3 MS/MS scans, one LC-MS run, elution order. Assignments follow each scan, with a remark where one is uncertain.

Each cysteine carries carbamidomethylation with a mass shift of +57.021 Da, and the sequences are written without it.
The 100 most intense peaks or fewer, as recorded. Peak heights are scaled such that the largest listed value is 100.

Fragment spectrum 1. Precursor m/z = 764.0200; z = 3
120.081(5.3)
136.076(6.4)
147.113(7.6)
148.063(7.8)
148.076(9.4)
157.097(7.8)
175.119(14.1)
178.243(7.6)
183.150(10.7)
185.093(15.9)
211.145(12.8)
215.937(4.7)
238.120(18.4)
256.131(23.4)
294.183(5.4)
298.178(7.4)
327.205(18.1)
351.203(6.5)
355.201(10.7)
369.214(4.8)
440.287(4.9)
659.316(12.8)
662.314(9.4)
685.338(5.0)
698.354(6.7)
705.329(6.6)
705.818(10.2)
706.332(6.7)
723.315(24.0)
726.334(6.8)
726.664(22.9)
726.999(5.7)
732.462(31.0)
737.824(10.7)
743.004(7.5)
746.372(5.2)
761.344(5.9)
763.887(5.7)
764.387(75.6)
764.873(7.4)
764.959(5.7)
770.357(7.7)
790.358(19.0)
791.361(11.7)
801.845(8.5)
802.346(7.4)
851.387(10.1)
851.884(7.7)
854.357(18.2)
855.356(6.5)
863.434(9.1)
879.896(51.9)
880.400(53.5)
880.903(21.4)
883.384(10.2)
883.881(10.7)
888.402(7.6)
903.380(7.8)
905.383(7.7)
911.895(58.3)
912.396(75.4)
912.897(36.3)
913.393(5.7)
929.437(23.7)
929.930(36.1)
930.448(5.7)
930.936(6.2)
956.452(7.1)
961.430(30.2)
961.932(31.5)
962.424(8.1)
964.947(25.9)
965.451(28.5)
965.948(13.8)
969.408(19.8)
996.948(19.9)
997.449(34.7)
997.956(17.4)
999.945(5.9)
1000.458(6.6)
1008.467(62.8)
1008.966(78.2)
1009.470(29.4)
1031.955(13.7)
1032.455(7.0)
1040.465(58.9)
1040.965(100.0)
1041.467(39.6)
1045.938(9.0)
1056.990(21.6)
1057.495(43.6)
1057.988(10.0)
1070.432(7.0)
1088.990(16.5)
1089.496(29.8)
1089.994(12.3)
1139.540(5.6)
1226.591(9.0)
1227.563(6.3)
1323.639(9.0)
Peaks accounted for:
y1	175.119
y6	723.315
y7	854.357
y13++	737.824
y14++	801.845
y15++	883.384
y16++	911.895
y17++	961.430
y18++	996.948
y19++	1040.465
y20++	1088.990
y20+++	726.334
b2	211.145
b3	298.178
b4	369.214
y6-CH4SO	659.316
y7-CH4SO	790.358
y13-CH4SO++	705.818
y15-CH4SO++	851.387
y16-CH4SO++	879.896
y16-NH3++	903.380
y17-CH4SO++	929.437
y18-CH4SO++	964.947
y19-CH4SO++	1008.467
y19-NH3++	1031.955
y20-CH4SO++	1056.990
b4-H2O	351.203
a2	183.150
internal PSA-H2O	238.120
internal PSA	256.131
internal PSAV	355.201
imm(Y)	136.076
y7-CH4SO isotope	791.361
y14++ isotope	802.346
y15-CH4SO++ isotope	851.884
y7 isotope	855.356
y16-CH4SO++ isotope	880.400
y16-CH4SO++ 2nd isotope	880.903
y15++ isotope	883.881
y16++ isotope	912.396
y16++ 2nd isotope	912.897
y16++ 3rd isotope	913.393
y17-CH4SO++ isotope	929.930
y17++ isotope	961.932
y18-CH4SO++ isotope	965.451
y18-CH4SO++ 2nd isotope	965.948
y18++ isotope	997.449
y18++ 2nd isotope	997.956
y19-CH4SO++ isotope	1008.966
y19-CH4SO++ 2nd isotope	1009.470
y19-NH3++ isotope	1032.455
y19++ isotope	1040.965
y19++ 2nd isotope	1041.467
y20-CH4SO++ isotope	1057.495
y20-CH4SO++ 2nd isotope	1057.988
y20++ isotope	1089.496
y20++ 2nd isotope	1089.994
Peptide: IPSAVGYQPTLATDMGSM(+15.99)QER plus a sodium ion in place of a proton (+21.982 Da), site not determined (confidence 0.90)
From protein: ATP synthase subunit beta, mitochondrial (atp-2, P46561)
Position in protein: 334-354

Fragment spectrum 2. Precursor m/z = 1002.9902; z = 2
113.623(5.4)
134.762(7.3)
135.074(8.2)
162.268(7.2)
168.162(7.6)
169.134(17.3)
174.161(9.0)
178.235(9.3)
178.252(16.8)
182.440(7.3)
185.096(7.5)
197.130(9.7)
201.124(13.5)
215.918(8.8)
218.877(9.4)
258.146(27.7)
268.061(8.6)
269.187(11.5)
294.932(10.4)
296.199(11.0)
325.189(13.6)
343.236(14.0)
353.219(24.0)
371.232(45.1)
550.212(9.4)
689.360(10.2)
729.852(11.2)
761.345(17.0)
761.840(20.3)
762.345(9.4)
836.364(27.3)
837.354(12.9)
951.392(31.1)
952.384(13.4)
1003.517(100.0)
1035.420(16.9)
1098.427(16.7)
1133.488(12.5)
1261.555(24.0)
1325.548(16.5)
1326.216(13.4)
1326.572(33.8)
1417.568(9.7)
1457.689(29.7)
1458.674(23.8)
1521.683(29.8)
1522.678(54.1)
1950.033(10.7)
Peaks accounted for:
y8	836.364
y9	951.392
y10	1098.427
y13	1325.548
y15	1521.683
y15++	761.345
b2	201.124
b4	371.232
y3-NH3	258.146
y13-CH4SO	1261.555
y15-CH4SO	1457.689
b3-H2O	296.199
b4-H2O	353.219
a4	343.236
internal PVGA	325.189
y15++ isotope	761.840
y15++ 2nd isotope	762.345
y15 isotope	1522.678
Peptide: ISLGLPVGAVM(+15.99)N(+0.98)CADNTGAK (confidence 0.75); or ISLGLPVGAVM(+15.99)NCADN(+0.98)TGAK (confidence 0.10)
From protein: Large ribosomal subunit protein uL14 (rpl-23, P48158)
Position in protein: 16-35

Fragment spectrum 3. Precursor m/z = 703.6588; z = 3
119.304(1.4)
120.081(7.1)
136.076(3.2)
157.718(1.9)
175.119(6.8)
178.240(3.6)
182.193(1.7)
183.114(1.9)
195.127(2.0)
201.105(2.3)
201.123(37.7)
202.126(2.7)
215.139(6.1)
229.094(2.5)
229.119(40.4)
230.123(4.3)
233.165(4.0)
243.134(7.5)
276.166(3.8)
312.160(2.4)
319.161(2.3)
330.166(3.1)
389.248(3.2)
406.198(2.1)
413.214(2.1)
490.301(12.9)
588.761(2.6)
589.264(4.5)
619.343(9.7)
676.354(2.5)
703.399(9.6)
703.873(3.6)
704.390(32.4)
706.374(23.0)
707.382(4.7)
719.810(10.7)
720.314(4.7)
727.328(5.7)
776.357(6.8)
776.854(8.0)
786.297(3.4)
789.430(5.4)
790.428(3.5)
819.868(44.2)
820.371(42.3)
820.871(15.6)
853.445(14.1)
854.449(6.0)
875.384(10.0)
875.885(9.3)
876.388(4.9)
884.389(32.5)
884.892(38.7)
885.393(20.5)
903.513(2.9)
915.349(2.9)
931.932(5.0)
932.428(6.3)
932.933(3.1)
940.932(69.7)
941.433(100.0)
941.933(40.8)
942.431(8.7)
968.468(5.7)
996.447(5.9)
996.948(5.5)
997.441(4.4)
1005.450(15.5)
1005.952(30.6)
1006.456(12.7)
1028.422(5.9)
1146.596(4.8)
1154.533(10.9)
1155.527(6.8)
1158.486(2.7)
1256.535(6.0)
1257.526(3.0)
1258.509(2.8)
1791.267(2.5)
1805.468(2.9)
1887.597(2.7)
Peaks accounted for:
y1	175.119
y2	276.166
y3	389.248
y3++	195.127
y4	490.301
y5	619.343
y6	706.374
y7	853.445
y8	968.468
y10	1154.533
y12++	719.810
y13++	776.357
y14++	819.868
y15++	884.389
y16++	940.932
y17++	1005.450
b2	229.119
b11	1256.535
y15-H2O++	875.384
y16-H2O++	931.932
y16-NH3++	932.428
y17-H2O++	996.447
a2	201.123
internal TL	215.139
internal EI	243.134
internal IES	330.166
imm(F)	120.081
a2 isotope	202.126
b2 isotope	230.123
y6 isotope	707.382
y12++ isotope	720.314
y13++ isotope	776.854
y14++ isotope	820.371
y14++ 2nd isotope	820.871
y7 isotope	854.449
y15-H2O++ isotope	875.885
y15-H2O++ 2nd isotope	876.388
y15++ isotope	884.892
y15++ 2nd isotope	885.393
y16-NH3++ isotope	932.933
y16++ isotope	941.433
y16++ 2nd isotope	941.933
y16++ 3rd isotope	942.431
y17-H2O++ isotope	996.948
y17-H2O++ 2nd isotope	997.441
y17++ isotope	1005.952
y17++ 2nd isotope	1006.456
y10 isotope	1155.527
Peptide: VEIESLFDGEDFSETLTR plus a sodium ion in place of a proton (+21.982 Da), site not determined (confidence 0.90)
From protein: Heat shock 70 kDa protein C (hsp-3, P27420)
Position in protein: 312-329

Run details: Material from Caenorhabditis elegans was analysed. Digestion enzyme: trypsin. Instrument and fragmentation method: Orbitrap Fusion Lumos, HCD.